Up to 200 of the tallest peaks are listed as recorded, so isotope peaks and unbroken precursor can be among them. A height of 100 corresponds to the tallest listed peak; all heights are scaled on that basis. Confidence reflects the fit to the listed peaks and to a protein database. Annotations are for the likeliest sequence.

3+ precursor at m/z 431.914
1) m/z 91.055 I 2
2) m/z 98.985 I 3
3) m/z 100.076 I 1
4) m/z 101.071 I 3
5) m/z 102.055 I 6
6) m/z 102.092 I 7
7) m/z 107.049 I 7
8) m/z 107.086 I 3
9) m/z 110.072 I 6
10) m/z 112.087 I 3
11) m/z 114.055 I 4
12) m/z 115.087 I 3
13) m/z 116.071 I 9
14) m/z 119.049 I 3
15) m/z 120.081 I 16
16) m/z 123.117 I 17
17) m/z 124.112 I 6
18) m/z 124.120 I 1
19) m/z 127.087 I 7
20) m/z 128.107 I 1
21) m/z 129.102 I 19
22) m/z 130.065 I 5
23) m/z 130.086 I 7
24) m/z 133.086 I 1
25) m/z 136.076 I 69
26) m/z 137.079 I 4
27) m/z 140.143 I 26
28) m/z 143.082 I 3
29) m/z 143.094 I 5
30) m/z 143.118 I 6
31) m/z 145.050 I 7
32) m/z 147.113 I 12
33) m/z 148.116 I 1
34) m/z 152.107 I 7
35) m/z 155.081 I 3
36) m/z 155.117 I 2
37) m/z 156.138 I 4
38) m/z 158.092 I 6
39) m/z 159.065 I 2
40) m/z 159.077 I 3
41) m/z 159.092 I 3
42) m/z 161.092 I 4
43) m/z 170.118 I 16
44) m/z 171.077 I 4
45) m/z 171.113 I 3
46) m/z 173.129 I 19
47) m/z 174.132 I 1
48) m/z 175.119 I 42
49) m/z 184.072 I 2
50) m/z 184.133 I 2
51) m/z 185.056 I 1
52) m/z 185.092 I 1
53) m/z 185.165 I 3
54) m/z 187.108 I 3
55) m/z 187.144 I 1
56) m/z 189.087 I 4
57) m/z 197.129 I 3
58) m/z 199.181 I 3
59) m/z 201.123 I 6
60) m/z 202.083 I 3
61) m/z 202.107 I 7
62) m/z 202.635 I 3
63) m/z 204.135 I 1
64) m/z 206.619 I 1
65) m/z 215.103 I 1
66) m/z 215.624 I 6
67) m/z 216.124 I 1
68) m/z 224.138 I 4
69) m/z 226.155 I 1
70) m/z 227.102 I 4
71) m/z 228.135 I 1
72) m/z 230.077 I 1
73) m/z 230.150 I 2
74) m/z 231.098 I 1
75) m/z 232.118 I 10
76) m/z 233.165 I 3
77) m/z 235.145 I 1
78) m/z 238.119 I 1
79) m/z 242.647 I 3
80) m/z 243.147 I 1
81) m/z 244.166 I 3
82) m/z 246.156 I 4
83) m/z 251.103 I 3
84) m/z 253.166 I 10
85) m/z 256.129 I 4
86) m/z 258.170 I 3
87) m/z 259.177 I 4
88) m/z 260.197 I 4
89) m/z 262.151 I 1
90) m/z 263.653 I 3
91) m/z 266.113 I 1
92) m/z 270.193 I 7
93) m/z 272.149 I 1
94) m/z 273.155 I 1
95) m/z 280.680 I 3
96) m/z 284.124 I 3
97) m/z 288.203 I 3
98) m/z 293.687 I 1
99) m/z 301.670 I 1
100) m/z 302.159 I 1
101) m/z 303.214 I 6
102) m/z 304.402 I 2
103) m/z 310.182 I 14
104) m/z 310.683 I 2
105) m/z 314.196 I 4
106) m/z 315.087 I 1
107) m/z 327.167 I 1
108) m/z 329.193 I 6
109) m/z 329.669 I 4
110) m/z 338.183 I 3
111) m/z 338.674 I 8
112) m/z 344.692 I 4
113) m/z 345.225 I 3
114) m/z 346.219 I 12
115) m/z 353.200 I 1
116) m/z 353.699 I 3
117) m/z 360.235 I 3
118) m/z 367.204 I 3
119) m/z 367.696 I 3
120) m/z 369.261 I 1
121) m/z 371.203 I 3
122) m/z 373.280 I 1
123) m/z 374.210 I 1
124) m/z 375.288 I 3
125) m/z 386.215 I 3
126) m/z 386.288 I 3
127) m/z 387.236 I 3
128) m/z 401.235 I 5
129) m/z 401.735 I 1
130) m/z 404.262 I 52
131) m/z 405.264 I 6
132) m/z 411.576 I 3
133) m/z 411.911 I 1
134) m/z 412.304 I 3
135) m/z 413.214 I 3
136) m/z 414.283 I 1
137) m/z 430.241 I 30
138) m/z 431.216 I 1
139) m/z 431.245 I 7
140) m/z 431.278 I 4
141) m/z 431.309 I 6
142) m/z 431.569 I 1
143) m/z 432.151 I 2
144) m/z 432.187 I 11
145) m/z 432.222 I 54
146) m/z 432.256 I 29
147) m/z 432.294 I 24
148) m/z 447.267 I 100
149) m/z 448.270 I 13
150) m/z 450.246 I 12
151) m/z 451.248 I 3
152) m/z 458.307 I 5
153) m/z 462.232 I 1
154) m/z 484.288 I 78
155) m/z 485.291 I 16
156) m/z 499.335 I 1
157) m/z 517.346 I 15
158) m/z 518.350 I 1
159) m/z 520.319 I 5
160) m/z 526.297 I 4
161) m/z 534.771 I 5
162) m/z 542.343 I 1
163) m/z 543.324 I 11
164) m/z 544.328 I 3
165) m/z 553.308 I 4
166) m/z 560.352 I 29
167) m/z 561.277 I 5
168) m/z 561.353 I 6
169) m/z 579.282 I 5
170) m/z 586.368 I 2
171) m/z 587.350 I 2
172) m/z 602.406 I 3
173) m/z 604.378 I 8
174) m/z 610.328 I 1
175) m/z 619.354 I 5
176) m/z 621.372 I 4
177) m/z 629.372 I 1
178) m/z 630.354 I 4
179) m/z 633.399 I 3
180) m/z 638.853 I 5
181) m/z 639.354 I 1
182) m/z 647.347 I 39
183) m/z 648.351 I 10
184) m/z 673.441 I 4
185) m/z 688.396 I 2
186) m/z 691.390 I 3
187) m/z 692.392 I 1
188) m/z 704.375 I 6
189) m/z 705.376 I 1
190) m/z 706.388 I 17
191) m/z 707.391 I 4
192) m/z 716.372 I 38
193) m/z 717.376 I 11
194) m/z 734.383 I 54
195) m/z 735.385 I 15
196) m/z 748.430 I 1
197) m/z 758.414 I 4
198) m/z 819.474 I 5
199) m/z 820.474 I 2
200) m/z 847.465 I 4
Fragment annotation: 112.087 (immonium R-17); 127.087 (b2-17^2+); 136.076 (immonium Y); 137.079 (immonium Y M+1); 158.092 (y1-17); 173.129 (internal SI-28); 174.132 (internal SI-28 M+1); 175.119 (y1); 187.108 (internal VD-28); 201.123 (internal SI); 215.103 (internal VD); 215.624 (y3-17^2+); 216.124 (y3-17^2+ M+1); 224.138 (y3^2+); 242.647 (b4^2+); 243.147 (b4^2+ M+1); 251.103 (internal YS); 253.166 (b2-17); 270.193 (b2); 273.155 (internal TK(+43.01)); 280.680 (y4^2+); 329.193 (y2-17); 346.219 (y2); 367.696 (b6^2+); 369.261 (b3); 371.203 (internal RVD); 430.241 (y3-17); 431.245 (y3-17 M+1); 447.267 (y3); 448.270 (y3 M+1); 484.288 (b4); 485.291 (b4 M+1); 542.343 (y4-18); 543.324 (y4-17); 544.328 (y4-17 M+1); 560.352 (y4); 561.353 (y4 M+1); 619.354 (a5); 629.372 (y5-18); 630.354 (y5-17); 647.347 (b5); 648.351 (b5 M+1); 706.388 (a6); 707.391 (a6 M+1); 716.372 (b6-18); 717.376 (b6-18 M+1); 734.383 (b6); 735.385 (b6 M+1); 819.474 (a7); 820.474 (a7 M+1); 847.465 (b7)
Putative peptide: IRVDYSITK(+43.01)R (prob. 0.90)
Mods: carbamylation on K9 | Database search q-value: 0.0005 | Protein match: Transformer-2 protein homolog alpha (TRA2A, Q13595) | Location: 190-199 | Organism: Homo sapiens | Order not fixed by the main ion series: I1-R2

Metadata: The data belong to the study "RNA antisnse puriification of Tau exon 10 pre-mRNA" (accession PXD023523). Material from Homo sapiens was analysed. Digestion enzyme: trypsin. Tandem mass spectra were obtained on Q Exactive HF by means of HCD fragmentation.